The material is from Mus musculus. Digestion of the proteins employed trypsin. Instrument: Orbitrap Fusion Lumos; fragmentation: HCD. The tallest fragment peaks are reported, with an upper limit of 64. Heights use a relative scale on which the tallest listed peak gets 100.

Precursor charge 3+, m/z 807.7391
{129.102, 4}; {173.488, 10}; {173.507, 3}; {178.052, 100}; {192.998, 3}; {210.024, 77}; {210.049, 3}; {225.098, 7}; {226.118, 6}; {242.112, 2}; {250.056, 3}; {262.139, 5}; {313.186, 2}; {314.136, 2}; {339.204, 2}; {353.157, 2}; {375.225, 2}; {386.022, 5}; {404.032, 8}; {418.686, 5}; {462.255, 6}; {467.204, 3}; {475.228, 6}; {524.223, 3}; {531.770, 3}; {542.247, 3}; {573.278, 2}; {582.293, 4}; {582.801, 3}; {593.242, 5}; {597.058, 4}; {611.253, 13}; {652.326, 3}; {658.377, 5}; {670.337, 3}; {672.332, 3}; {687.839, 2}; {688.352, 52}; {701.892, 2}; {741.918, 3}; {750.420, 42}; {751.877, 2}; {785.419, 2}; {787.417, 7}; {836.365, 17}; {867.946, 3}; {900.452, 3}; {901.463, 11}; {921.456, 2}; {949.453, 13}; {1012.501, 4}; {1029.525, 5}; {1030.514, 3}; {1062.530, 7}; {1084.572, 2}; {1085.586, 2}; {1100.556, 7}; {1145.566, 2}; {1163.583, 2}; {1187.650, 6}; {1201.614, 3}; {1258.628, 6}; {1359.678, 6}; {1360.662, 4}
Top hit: SHQNGSPQLLTGTAQNVPESLDK (0.99)
Modified residues: none; Molecular formula: C101H165N31O38; Mass error: +0.9 ppm; Matched intensity: 44%; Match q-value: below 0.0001; From protein: Nitric oxide synthase, inducible (Nos2, P29477); Location: 46-68; Organism: Mus musculus; Neutral mass: 2420.195 Da; Stretches of unproven order: S1-H2, P7-Q8, P18-E19, D22-K23
Fragment ions: y_1-H2O 129.102; b_2 225.098; int PQ 226.118; int GSP 242.112; y_2 262.139; int PES 314.136; int PQL 339.204; b_3 353.157; y_3 375.225; b_8^2 418.686; y_4 462.255; b_4 467.204; b_9^2 475.228; b_5 524.223; b_10^2 531.770; int PESLD 542.247; b_11^2 582.293; b_6-H2O 593.242; b_6 611.253; b_13-H2O^2 652.326; y_6-H2O 670.337; b_14-H2O^2 687.839; y_6 688.352; b_15-H2O^2 751.877; y_7 787.417; b_8 836.365; y_8 901.463; a_9 921.456; b_9 949.453; y_9-NH3 1012.501; y_9 1029.525; b_10 1062.530; y_10 1100.556; b_11-H2O 1145.566; b_11 1163.583; y_11 1201.614; y_12 1258.628; y_13 1359.678